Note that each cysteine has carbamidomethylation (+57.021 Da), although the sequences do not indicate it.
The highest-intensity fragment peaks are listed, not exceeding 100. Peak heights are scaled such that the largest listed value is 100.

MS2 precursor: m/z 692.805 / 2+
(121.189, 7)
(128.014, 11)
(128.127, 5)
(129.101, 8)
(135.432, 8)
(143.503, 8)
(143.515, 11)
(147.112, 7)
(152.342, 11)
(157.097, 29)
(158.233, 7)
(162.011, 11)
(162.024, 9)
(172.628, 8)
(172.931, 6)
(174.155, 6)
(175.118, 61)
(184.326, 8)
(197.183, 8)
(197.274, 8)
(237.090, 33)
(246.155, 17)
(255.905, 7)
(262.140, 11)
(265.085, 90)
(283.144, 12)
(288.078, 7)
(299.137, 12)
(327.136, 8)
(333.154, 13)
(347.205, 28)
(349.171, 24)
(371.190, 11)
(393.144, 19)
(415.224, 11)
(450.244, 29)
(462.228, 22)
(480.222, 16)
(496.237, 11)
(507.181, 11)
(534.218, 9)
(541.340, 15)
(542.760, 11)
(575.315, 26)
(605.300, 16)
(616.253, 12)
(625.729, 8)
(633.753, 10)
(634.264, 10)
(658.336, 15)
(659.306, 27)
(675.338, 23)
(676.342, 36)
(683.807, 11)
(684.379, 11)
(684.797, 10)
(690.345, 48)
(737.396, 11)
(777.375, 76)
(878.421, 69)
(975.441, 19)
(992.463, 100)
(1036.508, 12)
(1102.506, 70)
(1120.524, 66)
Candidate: TM(diox)QNTSDLDTAR - highly likely
Share of listed intensity explained: 57% | Backbone bonds with an ion: 10 of 11 | Organism: Mus musculus | Observed mass: 1383.595 Da | Order taken from the database: T1-M2
Peak labels:
992.46  y9
265.09  b2
777.38  y7
1102.51  y10-H2O
878.42  y8
1120.52  y10
175.12  y1
690.35  y6
237.09  a2
347.21  y3
575.32  y5
462.23  y4
393.14  b3
975.44  y9-NH3
246.16  y2
507.18  b4
683.81  parent-H2O++

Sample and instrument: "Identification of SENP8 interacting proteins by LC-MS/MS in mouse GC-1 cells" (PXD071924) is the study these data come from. The sample material stems from Mus musculus. Anti-Flag immunoprecipitation from transfected GC-1 cell lysates, SDS-PAGE, in-gel reduction, alkylation and tryptic digestion, C18 StageTip cleanup; nanoLC (Easy-nLC 1200) on Orbitrap Fusion Lumos, data-dependent HCD, label-free quantification. Conditions of this sample: strain: GC-1 spermatogonial cell line; material: cell lysate; extract: anti-Flag immunoprecipitation, in-gel digest. Cleaved with trypsin. Which instrument? Orbitrap Fusion Lumos. Fragments with a clear isotope pattern were recalculated as singly charged ions.